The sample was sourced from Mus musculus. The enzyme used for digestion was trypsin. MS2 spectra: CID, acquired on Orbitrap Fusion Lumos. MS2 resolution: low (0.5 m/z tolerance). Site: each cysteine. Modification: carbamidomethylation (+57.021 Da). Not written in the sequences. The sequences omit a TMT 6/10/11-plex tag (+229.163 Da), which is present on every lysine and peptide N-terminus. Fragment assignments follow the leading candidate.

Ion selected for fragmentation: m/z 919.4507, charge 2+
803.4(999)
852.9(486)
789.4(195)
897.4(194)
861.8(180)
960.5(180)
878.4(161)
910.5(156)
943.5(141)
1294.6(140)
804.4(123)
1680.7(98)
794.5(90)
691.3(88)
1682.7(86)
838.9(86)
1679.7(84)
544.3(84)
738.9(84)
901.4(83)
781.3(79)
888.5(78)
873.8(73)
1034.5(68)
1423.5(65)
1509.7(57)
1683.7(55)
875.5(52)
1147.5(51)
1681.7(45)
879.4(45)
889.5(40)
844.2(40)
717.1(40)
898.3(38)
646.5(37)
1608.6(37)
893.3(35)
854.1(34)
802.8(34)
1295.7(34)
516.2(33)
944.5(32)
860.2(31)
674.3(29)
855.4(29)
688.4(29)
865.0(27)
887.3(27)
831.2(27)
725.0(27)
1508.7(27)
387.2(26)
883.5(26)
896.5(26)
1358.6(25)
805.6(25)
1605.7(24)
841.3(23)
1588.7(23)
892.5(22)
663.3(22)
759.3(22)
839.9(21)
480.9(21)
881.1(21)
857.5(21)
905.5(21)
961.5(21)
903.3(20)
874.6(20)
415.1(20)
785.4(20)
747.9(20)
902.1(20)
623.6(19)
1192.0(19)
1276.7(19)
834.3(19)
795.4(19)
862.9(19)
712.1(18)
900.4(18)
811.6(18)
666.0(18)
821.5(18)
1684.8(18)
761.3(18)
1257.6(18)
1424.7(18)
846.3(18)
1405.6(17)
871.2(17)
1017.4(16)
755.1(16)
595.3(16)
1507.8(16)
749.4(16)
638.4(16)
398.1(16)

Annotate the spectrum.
{"781.3": "y7", "878.4": "y8", "1034.5": "y9", "1147.5": "y10", "1294.6": "y11", "1423.5": "y12", "415.1": "b2", "544.3": "b3", "691.3": "b4", "804.4": "b5", "960.5": "b6", "738.9": "b11 2+", "1605.7": "b12", "803.4": "b12 2+", "852.9": "b13 2+", "674.3": "b4-NH3", "943.5": "b6-NH3", "1358.6": "b10-NH3", "1588.7": "b12-NH3", "794.5": "b12-H2O 2+", "387.2": "a2", "516.2": "a3", "663.3": "a4", "910.5": "parent-H2O 2+", "805.6": "b5 isotope", "879.4": "y8 isotope", "944.5": "b6-NH3 isotope", "961.5": "b6 isotope", "1295.7": "y11 isotope", "1424.7": "y12 isotope"}

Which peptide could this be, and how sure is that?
{"GQEFLRPCGTTEVD": "99%"}

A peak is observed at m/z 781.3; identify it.
The ion at m/z 781.3 is y7, corresponding to the last 7 residues (CGTTEVD), charge 1+.

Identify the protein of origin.
Prolyl 4-hydroxylase subunit alpha-2 (P4ha2, Q60716), residues 524 to 537.

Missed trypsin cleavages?
No.